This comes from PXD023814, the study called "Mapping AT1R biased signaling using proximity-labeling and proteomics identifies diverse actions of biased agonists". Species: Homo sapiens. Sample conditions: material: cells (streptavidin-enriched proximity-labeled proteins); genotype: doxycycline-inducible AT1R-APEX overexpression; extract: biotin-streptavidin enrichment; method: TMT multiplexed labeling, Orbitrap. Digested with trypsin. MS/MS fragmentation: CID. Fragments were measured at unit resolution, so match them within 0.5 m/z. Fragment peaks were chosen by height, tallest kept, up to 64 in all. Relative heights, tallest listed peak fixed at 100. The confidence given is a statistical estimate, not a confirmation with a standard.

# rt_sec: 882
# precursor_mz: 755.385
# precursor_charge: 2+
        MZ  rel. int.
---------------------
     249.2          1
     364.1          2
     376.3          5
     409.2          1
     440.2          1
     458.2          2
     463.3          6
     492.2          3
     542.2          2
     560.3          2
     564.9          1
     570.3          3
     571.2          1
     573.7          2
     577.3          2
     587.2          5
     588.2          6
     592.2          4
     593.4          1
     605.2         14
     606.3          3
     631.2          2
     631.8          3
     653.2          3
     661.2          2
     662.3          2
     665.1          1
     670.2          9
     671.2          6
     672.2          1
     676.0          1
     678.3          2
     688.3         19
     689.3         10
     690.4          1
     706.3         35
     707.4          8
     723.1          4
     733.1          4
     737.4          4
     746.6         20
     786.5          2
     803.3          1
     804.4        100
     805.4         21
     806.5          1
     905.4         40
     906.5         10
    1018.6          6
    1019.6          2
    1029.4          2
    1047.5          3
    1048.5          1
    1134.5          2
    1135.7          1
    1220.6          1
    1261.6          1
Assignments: {"b_3": 364.1, "y_1": 376.3, "y_2": 463.3, "b_4": 492.2, "y_8++": 573.7, "a_5": 577.3, "b_5-H2O": 587.2, "b_5-NH3": 588.2, "y_3": 592.2, "y_3 iso1": 593.4, "b_5": 605.2, "b_5 iso1": 606.3, "b_6-H2O": 688.3, "b_6": 706.3, "precursor-H2O++": 746.6, "y_5": 804.4, "y_5 iso1": 805.4, "y_6": 905.4, "y_6 iso1": 906.5, "y_7": 1018.6, "y_7 iso1": 1019.6, "b_9": 1047.5, "b_9 iso1": 1048.5, "b_10": 1134.5, "b_10 iso1": 1135.7}
ID: TFDQLTPDESK[+229.1629]
Confidence in the match: secure, 99%
Other contenders: none in contention
Modifications: a TMT 6/10/11-plex tag on K11 | Molecular formula: C63[13C]4H105N14[15N]O24 | Explained intensity: 79% | Cleavages seen: 7 of 10 | Protein match: Reticulocalbin-1 (RCN1, Q15293) | Location: 71-81 | Protein's organism: Homo sapiens | Neutral mass: 1508.755 Da